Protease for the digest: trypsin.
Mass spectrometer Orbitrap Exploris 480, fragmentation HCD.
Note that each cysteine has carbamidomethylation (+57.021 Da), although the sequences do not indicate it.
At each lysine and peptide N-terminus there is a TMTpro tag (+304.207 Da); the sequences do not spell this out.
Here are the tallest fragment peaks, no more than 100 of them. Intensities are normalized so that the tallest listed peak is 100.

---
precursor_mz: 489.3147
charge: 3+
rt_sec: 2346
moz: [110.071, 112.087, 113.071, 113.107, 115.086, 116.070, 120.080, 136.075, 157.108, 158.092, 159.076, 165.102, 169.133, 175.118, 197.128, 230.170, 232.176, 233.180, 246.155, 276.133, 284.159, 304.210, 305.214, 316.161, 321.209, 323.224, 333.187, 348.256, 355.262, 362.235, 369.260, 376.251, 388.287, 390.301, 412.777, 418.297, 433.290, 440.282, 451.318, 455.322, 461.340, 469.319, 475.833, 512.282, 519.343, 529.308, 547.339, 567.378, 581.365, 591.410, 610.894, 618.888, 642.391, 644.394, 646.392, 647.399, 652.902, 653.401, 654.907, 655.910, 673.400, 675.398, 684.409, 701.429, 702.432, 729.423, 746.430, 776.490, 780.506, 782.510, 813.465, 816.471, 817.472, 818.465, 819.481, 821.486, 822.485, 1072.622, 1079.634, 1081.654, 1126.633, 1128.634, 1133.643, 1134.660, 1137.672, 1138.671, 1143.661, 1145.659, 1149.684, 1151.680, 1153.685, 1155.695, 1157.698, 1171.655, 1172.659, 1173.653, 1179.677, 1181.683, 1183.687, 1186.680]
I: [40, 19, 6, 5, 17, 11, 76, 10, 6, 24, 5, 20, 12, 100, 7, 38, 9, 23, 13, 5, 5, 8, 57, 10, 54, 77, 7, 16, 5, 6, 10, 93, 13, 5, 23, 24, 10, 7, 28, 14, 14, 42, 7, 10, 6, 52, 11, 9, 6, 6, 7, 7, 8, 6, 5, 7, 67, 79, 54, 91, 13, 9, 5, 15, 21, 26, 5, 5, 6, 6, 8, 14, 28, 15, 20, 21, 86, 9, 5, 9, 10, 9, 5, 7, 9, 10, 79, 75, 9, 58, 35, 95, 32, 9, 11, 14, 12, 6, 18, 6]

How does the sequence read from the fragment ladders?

Given a precursor m/z of 489.3147 and a charge of 3+, the neutral mass equals 1464.922 Da.

The y-ion series, read from the C-terminus, with a start of 19.018 (water plus a proton):
y1 175.118: +156.100 = R
y2 246.155: +71.037 = A
y3 333.187: +87.032 = S
y5 529.308: +196.121 = a gap (could be P + V, in either order)
y6 642.391: +113.083 = L/I
y7 729.423: +87.032 = S
From the final y ion to the full peptide (MH+): 736.51 = K(+304.21) with the terminal +304.21

That gives KSL{196.121}SAR; these steps do not settle the rest. L is written for L/I.

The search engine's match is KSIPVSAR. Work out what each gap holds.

- PV: calculated 196.121, observed 196.121
Total: 1464.927 Da calculated, 1464.922 Da from the precursor.

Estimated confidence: 0.98
Peak annotations:
- 175.12: y1
- 246.16: y2
- 333.19: y3
- 529.31: y5
- 642.39: y6
- 729.42: y7
- 369.26: b1 2+
- 412.78: b2 2+
- 469.32: b3 2+
- 567.38: b5 2+
- 610.89: b6 2+
- 157.11: y1-H2O
- 158.09: y1-NH3
- 316.16: y3-NH3
- 512.28: y5-NH3
- 112.09: Imm-R-NH3
- 305.21: whole tag